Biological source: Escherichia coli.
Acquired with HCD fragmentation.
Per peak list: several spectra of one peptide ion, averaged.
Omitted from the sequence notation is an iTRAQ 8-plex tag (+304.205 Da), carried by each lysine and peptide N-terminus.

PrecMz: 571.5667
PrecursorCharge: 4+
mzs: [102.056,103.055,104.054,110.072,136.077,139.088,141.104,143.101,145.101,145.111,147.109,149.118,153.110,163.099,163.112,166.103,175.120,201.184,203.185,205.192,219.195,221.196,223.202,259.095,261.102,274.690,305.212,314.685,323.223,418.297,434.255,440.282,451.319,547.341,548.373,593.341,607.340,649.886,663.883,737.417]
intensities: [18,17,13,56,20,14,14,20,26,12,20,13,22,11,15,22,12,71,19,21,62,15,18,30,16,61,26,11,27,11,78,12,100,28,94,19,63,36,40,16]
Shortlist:
- EIPMRPGQLFM(+15.99)DPK (0.99)
Modifications: oxidation on M11 | Calculated monoisotopic mass: 2282.2377 Da | Intensity explained: 45% | Order not shown by the fragments: P3-Q8, M11-D12
Peak identities: 102.06 -> E immonium | 104.05 -> M immonium | 274.69 -> y2 2+ | 305.21 -> cleaved tag | 434.26 -> b1 | 451.32 -> y1 | 547.34 -> b2 | 548.37 -> y2 | 607.34 -> b8 2+ | 663.88 -> b9 2+ | 737.42 -> b10 2+